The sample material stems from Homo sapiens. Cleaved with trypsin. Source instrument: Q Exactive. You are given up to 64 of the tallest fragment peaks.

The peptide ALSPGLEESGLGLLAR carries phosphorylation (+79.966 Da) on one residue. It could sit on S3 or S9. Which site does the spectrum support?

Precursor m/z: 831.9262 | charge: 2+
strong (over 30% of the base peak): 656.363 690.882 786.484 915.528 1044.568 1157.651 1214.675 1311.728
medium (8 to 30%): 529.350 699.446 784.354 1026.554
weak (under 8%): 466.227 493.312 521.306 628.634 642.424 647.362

A fit to y9 at 915.528, y10 at 1044.568 and y11 at 1157.651 is obtained with S3 and not with S9. S3 is the modified position, so the peptide reads ALS[Phospho]PGLEESGLGLLAR.

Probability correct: 99%
What each peak is:
- b6-H3PO4, 521.306
- y5, 529.350
- y6, 642.424
- y13-H2O^2, 647.362
- y13^2, 656.363
- y14-H3PO4^2, 690.882
- y7, 699.446
- y8, 786.484
- y9, 915.528
- y10-H2O, 1026.554
- y10, 1044.568
- y11, 1157.651
- y12, 1214.675
- y13, 1311.728